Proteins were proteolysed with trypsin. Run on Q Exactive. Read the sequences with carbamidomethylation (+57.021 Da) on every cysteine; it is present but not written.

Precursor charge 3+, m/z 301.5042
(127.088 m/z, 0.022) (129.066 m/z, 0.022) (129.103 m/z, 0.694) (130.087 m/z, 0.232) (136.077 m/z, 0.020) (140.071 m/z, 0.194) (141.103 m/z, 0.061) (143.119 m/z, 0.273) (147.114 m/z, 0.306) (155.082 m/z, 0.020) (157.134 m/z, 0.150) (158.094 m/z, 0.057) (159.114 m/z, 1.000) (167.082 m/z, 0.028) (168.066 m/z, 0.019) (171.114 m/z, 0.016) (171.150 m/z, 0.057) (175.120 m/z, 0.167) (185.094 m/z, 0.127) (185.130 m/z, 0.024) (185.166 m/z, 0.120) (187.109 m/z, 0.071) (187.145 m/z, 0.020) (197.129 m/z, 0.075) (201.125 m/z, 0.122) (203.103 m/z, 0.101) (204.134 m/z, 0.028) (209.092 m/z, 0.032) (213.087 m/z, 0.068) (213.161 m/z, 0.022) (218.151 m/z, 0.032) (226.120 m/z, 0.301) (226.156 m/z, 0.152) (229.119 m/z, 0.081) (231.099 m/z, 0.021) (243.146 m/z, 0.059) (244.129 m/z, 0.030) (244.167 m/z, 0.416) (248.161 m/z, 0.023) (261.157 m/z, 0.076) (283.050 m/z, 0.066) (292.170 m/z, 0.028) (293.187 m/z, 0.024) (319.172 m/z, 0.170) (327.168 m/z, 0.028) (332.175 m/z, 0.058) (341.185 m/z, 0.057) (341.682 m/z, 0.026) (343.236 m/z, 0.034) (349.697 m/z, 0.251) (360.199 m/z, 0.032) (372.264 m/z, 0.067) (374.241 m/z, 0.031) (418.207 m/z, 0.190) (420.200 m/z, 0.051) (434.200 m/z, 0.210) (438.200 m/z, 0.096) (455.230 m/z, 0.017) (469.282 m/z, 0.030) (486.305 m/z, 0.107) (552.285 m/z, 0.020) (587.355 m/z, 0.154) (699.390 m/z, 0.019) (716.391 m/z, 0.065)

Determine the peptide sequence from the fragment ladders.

In neutral form, the 3+ precursor at m/z 301.5042 has a mass of 901.491 Da.

y-ion series, C-terminus onward, starting at 19.018 (water plus a proton):
y1 147.114: +128.096 = K
y2 244.167: +97.053 = P
y3 372.264: +128.097 = K
y4 486.305: +114.041 = N
y5 587.355: +101.050 = T
y6 716.391: +129.036 = E
Difference between MH+ and the last y ion: 186.11 = perhaps S + V (order unknown)

What the steps support is <gap 186.11>ETNKPK; they leave the rest open.

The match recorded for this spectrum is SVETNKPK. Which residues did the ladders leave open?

186.11: SV, 186.100 by calculation
Total: 901.487 Da calculated, 901.491 Da from the precursor.

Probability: 99%
Labelled peaks: y1-H2O = 129.103, y1-NH3 = 130.087, y1 = 147.114, a2 = 159.114, b2 = 187.109, y2-H2O = 226.156, y2 = 244.167, y6-H2O++ = 349.697, y3 = 372.264, y4-NH3 = 469.282, y4 = 486.305, y5 = 587.355, y6 = 716.391